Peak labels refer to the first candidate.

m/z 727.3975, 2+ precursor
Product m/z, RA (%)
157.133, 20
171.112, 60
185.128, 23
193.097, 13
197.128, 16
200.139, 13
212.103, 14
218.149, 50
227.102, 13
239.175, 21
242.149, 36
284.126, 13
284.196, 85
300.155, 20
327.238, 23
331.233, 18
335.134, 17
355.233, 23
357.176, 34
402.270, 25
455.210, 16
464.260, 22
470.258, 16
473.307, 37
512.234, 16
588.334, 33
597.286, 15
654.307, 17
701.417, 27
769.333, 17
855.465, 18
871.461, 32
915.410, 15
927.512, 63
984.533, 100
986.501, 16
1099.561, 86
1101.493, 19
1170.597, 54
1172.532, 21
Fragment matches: y2 +AK = 218.149; y3 +I = 331.233; y4 +A = 402.270; y5 +A = 473.307; y6 +D = 588.334; y7 +L = 701.417; y9 +PE = 927.512; y9²⁺ = 464.260; y10 +G = 984.533; y11 +D = 1099.561; y12 +A = 1170.597; b2 +LG = 171.112; b3 +L = 284.196; b4 +A = 355.233; b5 +D = 470.258; y2-H2O = 200.139; a4 = 327.238; int. LA-CO = 157.133; int. LA = 185.128; int. PE = 227.102; int. GLA = 242.149; int. GPE = 284.126; int. LAD = 300.155; int. GLAD = 357.176; int. PELD = 455.210; int. PELDAA = 597.286
Interpretation: LGLADGPELDAAIAK
Confidence in the match: very high
Other candidates: n/a
Modified residues: none
Theoretical neutral mass: 1452.7824 Da
Intensity explained: 79%
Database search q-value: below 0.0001
Species: Ruegeria pomeroyi
Stretches of unproven order: L1-G2, P7-E8, A14-K15

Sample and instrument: Organisms in this study: Alteromonas macleodii and Ruegeria pomeroyi DSS-3. Experimental condition: strain: DSS-3; material: cells; medium: acetate. Digestion of the proteins employed trypsin. Spectra were acquired on Orbitrap Fusion.